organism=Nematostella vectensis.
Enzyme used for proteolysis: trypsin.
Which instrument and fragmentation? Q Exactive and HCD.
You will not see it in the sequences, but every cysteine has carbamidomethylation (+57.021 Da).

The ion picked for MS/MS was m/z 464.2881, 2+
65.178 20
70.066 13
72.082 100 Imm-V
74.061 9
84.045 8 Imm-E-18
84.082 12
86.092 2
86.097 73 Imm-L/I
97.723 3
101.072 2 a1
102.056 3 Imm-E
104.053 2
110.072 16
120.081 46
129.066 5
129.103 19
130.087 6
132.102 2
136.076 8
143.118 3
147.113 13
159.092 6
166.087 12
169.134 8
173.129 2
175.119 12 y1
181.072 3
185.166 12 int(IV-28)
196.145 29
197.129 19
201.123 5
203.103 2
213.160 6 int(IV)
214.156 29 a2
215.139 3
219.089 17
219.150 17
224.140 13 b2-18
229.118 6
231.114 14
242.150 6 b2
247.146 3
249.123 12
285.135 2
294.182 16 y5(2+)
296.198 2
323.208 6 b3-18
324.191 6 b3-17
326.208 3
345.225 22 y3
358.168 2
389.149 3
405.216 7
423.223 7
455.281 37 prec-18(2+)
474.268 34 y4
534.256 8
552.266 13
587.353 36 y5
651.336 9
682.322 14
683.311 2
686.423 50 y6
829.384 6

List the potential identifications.
QIVIEGIR (confidence 0.98)